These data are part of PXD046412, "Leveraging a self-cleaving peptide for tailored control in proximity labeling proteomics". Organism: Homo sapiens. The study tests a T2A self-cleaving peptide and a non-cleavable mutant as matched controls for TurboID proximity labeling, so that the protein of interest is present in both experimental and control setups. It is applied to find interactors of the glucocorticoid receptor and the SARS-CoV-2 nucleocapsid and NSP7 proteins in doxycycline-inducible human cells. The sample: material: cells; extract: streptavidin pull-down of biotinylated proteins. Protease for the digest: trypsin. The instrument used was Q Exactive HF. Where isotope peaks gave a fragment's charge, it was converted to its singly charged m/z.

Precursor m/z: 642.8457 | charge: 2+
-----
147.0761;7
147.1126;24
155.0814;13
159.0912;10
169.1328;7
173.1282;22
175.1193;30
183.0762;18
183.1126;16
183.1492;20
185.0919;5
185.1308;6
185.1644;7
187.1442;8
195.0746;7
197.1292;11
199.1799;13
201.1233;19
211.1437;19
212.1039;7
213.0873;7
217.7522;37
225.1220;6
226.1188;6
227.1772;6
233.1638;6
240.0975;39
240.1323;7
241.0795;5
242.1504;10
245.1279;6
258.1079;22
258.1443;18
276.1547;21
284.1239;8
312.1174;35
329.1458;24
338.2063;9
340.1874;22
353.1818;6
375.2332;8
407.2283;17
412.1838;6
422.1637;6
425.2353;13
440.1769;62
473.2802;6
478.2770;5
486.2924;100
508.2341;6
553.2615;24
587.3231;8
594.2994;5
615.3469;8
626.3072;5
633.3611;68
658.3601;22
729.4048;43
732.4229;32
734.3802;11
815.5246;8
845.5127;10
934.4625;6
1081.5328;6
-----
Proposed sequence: (pyro)-QAEQLVFPLEK
ID confidence: near certain, 99%
Modifications: cyclisation to pyroglutamate on the N-terminus | Formula: C60H93N13O18 | Theoretical neutral mass: 1283.6762 Da | Error: +0.5 ppm | Share of listed intensity explained: 59% | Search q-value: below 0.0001 | Organism: Homo sapiens | Observed mass: 1283.677 Da | Order not shown by the fragments: P8-L9
Ion assignments:
486.2924,y4
633.3611,y5
440.1769,b4
240.0975,internal EQ-18
312.1174,b3
732.4229,y6
329.1458,internal AEQ
553.2615,b5
147.1126,y1
258.1079,internal EQ
340.1874,internal PLE
276.1547,y2
183.1492,internal PL-28
211.1437,internal PL
183.0762,b2
258.1443,y2-18
155.0814,a2
242.1504,internal QL
845.5127,y7
284.1239,a3
587.3231,y10^2+
615.3469,y5-18
245.1279,internal FP
422.1637,b4-18
412.1838,a4